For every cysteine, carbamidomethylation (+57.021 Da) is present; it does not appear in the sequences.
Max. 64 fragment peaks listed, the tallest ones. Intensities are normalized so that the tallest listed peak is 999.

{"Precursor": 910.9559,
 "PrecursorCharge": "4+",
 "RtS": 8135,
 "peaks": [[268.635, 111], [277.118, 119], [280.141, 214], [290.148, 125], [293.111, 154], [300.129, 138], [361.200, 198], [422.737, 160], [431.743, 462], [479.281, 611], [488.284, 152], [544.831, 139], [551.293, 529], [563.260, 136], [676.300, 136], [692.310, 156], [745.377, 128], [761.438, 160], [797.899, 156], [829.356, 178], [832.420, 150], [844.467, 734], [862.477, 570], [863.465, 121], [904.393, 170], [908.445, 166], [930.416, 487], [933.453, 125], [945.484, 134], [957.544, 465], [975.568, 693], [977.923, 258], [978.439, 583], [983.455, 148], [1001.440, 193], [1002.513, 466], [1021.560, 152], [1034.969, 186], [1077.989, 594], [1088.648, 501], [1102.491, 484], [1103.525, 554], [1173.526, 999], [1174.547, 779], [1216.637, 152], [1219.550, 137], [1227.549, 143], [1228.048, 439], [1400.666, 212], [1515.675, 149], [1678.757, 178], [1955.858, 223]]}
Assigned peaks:
277.118 internal FE
280.141 b3
290.148 y2
293.111 internal EY
300.129 internal NNA
422.737 b9-H2O^2+
431.743 b9^2+
479.281 b10-H2O^2+
488.284 b10^2+
544.831 b11^2+
551.293 b6
563.260 y4
692.310 y5
761.438 b8
829.356 y6
844.467 b9-H2O
862.477 b9
904.393 y15^2+
930.416 y7
957.544 b10-H2O
975.568 b10
977.923 y16^2+
1001.440 y8
1077.989 y18^2+
1088.648 b11
1102.491 y9
1173.526 y10
1227.549 y21^2+
1400.666 y12
1515.675 y13
1678.757 y14
Shortlist:
* AHATLGPLTLLVNNASIFEYDNIATATHESWDR [confident]
Modified residues: none
Explained intensity: 66%
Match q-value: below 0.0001
Species: Paracoccus denitrificans
Neutral mass: 3639.794 Da
Residues the ladder does not order: A1-A3, T4-G6, P7-L8, N13-A15, S16-I17, N22-I23, S30-W31, D32-R33

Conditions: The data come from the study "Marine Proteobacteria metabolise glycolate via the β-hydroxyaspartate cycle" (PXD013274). Organism of origin: Paracoccus denitrificans PD1222. Sample details: strain: PD1222; material: cells; time: mid-exponential phase; extract: SDS lysate, tryptic peptides (SP3). Protein digestion was performed with trypsin. Tandem mass spectra were obtained on Q Exactive.